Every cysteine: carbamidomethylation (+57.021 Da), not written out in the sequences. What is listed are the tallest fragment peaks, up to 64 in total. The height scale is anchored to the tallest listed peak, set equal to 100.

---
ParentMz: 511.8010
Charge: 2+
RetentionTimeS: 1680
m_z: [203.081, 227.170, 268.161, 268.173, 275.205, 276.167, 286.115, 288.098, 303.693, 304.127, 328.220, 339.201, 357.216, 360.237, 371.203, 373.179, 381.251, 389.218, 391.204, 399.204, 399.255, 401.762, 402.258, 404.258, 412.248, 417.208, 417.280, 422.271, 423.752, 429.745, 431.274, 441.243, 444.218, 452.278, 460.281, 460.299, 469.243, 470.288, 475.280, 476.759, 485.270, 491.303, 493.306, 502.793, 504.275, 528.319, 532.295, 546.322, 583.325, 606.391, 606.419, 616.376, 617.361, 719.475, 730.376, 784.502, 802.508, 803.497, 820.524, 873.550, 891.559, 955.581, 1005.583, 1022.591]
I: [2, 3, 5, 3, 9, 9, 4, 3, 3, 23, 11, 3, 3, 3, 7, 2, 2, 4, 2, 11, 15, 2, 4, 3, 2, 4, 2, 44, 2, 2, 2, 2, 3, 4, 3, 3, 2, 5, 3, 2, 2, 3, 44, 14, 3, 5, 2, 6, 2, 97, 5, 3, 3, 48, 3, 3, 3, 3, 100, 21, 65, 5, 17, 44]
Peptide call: MATILAFKK
P(correct): 99%
Close rivals: none found
Elemental formula: C48H83N11O11S
Calculated mass: 1021.5994 Da
Precursor neutral mass: 1021.587 Da
Stretches of unproven order: none
Matched peaks:
m/z 820.524: y7
m/z 606.391: y5
m/z 891.559: y8
m/z 719.475: y6
m/z 1022.591: p
m/z 422.271: y3
m/z 493.306: y4
m/z 304.127: b3
m/z 873.550: y8-H2O
m/z 399.255: int ATIL
m/z 502.793: p-H2O++
m/z 399.204: b4-H2O
m/z 328.220: int TIL
m/z 275.205: y2
m/z 276.167: int FK
m/z 286.115: b3-H2O
m/z 417.208: b4
m/z 402.258: y7-NH3++
m/z 389.218: a4
m/z 730.376: b7-H2O
m/z 360.237: y6++
m/z 802.508: y7-H2O
m/z 803.497: y7-NH3
m/z 303.693: y5++
m/z 404.258: y3-H2O
m/z 429.745: b8-H2O++
m/z 203.081: b2
m/z 583.325: b6-H2O
m/z 401.762: y7-H2O++

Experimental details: For digestion, trypsin was used.